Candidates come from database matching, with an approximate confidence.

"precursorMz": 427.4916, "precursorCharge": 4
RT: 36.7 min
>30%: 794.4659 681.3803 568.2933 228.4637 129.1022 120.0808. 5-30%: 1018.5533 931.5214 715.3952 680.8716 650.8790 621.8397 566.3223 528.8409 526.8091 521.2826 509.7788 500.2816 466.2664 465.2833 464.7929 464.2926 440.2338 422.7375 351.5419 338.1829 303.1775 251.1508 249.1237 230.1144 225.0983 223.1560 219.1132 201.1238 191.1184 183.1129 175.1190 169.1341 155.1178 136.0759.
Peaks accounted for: 175.1190 = y1 +R; 303.1775 = y2 +Q; 440.2338 = y3 +H; 568.2933 = y4 +Q; 681.3803 = y5 +I; 794.4659 = y6 +L; 931.5214 = y7 +H; 466.2664 = y7 2+; 1018.5533 = y8 +S; 509.7788 = y8 2+; 566.3223 = y9 2+ +L; 680.8716 = y11 2+ +TQ; 621.8397 = y10-NH3 2+; 183.1129 = b2-NH3; 191.1184 = internal AF-CO; 201.1238 = internal LS; 219.1132 = internal AF; 223.1560 = internal HL-CO; 225.0983 = internal SH; 230.1144 = internal TQ; 249.1237 = internal FT; 251.1508 = internal HL; 338.1829 = internal LSH; 120.0808 = imm F
Suggested sequence: KAFTQLSHLIQHQR
Probability: 99%
Could also be: nothing close
Modified residues: none
Chemical formula: C76H123N25O20
Calculated monoisotopic mass: 1705.9376 Da
Explained intensity: 67%
Cleavages seen: 10 of 13
Protein: Zinc finger protein 250 (ZNF250, P15622)
Protein's organism: Homo sapiens
Measured neutral mass: 1705.937 Da

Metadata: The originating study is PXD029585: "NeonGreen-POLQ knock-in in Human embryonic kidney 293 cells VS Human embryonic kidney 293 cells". The sample under study is from Homo sapiens. Sample details: strain: HEK-293T; material: nuclear extract; extract: mNeonGreen-Trap immunoprecipitation. Peptides were produced with trypsin as the protease. Data were collected with HCD fragmentation on Orbitrap Exploris 480.